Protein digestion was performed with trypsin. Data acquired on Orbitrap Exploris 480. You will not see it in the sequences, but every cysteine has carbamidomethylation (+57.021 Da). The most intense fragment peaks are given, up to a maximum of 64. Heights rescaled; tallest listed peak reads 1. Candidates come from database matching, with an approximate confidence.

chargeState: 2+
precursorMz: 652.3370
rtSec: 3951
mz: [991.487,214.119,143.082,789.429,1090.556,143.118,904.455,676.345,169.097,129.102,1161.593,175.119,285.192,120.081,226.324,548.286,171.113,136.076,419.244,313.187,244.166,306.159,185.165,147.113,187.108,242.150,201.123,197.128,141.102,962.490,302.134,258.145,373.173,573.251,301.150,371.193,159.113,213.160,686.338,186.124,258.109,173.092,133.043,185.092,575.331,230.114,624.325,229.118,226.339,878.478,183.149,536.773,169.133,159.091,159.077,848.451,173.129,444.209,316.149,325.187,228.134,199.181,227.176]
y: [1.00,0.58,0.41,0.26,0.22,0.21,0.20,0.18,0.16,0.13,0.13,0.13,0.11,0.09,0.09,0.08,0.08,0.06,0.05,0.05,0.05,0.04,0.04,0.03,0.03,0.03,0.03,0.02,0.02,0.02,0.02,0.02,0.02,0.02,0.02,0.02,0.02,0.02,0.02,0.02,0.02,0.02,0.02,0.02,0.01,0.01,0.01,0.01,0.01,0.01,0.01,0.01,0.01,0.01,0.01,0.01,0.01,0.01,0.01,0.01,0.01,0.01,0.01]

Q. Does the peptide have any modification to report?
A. No modification to report.

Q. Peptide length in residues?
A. It has 12 residues.

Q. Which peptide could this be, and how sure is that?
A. AAAVSDIQELMR
How sure: firm

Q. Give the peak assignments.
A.
143.082	b2
143.118	int(AV-CO)
159.113	int(VS-CO)
169.097	int(VS-H2O)
171.113	int(AV)
175.119	y1
186.124	a3
187.108	int(VS)
201.123	int(DI-CO)
214.119	b3
229.118	int(DI)
230.114	int(QE-CO)
242.150	int(IQ)
258.109	int(QE)
258.145	int(AVS)
285.192	a4
302.134	int(VSD)
306.159	y2
313.187	b4
316.149	int(SDI)
371.193	int(IQE)
373.173	int(AVSD)
419.244	y3
444.209	int(SDIQ)
536.773	y9-H2O++
548.286	y4
676.345	y5
789.429	y6
904.455	y7
991.487	y8
1090.556	y9
1161.593	y10